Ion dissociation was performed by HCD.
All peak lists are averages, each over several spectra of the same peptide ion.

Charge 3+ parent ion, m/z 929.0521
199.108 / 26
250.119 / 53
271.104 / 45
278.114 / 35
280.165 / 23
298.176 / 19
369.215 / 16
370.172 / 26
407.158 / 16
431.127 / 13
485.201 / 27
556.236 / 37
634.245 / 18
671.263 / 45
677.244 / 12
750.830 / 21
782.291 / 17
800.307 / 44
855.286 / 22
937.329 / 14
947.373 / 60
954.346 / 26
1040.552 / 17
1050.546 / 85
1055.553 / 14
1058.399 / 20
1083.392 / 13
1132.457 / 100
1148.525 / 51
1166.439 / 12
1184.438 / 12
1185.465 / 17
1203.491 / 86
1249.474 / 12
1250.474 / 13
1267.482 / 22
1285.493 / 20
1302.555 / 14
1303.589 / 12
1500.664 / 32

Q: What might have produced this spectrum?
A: NYEDGM[+15.9949]EVETTPTVAGQFEDADVDH
Confidence: firm, 99%

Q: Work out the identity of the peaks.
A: {"y2": 271.104, "y3": 370.172, "y4": 485.201, "y5": 556.236, "y6": 671.263, "y7": 800.307, "y8": 947.373, "y10": 1132.457, "y11": 1203.491, "y12": 1302.555, "y14": 1500.664, "y14^2": 750.830, "b2": 278.114, "b3": 407.158, "b7": 855.286, "b8": 954.346, "b9": 1083.392, "b10": 1184.438, "b11": 1285.493, "y7-H2O": 782.291, "y9-NH3": 1058.399, "y11-H2O": 1185.465, "b8-NH3": 937.329, "b10-H2O": 1166.439, "b11-H2O": 1267.482, "a2": 250.119, "internal-TP": 199.108, "internal-PTV-H2O": 280.165, "internal-PTV": 298.176, "internal-PTVA": 369.215}

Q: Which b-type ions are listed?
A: b2, b3, b7, b8, b9, b10 and b11.

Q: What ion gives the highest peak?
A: m/z 1132.457 is due to y10, that is, the last 10 residues (GQFEDADVDH), charge 1+.

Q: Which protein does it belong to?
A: Methylosome subunit pICln (Clns1a, Q61189), residues 212 to 236.

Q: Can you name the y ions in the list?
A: y2, y3, y4, y5, y6, y7, y8, y10, y11, y12 and y14.